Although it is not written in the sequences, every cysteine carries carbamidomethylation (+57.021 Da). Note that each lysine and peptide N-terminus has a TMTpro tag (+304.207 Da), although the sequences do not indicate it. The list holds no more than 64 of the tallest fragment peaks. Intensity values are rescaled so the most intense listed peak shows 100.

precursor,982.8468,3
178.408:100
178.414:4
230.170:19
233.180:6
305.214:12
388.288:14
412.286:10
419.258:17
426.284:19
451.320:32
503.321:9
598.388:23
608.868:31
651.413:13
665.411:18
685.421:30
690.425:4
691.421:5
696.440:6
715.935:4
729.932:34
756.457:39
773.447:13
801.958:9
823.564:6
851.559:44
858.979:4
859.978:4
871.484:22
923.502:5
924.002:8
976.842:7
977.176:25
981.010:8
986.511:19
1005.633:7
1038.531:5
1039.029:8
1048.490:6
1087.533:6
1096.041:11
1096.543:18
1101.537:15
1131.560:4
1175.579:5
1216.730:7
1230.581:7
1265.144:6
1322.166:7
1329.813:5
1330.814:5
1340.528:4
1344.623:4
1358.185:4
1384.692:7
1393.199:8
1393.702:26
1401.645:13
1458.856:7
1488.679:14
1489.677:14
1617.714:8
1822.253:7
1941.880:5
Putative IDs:
* NKPGPNIESGNEDDDASFK (0.99)
Elemental formula: C108[13C]21H203N27[15N]6O44 | Monoisotopic mass: 2945.5188 Da | Precursor mass error: -0.1 ppm | Matched intensity: 69% | Protein: Eukaryotic translation initiation factor 5B (EIF5B, O60841) | Position in protein: 206-224 | Measured neutral mass: 2945.519 Da | Order not fixed by the main ion series: P3-G4, P5-N6
Fragment assignments: 851.56 is b2, 756.46 is y4, 729.93 is b8(2+), 451.32 is y1, 608.87 is b6(2+), 685.42 is y3, 977.18 is precursor-17(3+), 598.39 is y2, 871.48 is y5, 426.28 is b2(2+), 986.51 is y6, 665.41 is b7(2+), 1096.54 is b15(2+)+i, 419.26 is b1, 1101.54 is y7, 1489.68 is y11+i, 1488.68 is y11, 1401.65 is y10, 773.45 is b9(2+), 305.21 is whole tag, 1096.04 is b15(2+), 801.96 is b10(2+), 503.32 is b4(2+), 981.01 is b13(2+), 1039.03 is b14(2+)+i, 924.00 is b12(2+)+i, 1617.71 is y12, 1230.58 is y8, 976.84 is precursor-18(3+), 1005.63 is b4, 1458.86 is b8, 1216.73 is b6, 823.56 is a2, 1048.49 is y17(2+), 1087.53 is b15-17(2+), 923.50 is b12(2+), 1330.81 is b7+i, 1329.81 is b7, 1038.53 is b14(2+), 1131.56 is b16(2+), 858.98 is b11(2+), 1344.62 is y9

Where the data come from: Biological source: Homo sapiens. Recorded for this sample: strain: HCT116; material: cell lysate; extract: soluble fraction after 48-58 °C heat gradient; multiplexed treatments: water control, O-acetyl-ADP-ribose, ADP-ribose, nicotinamide, NAD, AMP (1 mM each). Enzyme used for proteolysis: trypsin. Instrument: Orbitrap Fusion Lumos; fragmentation: HCD.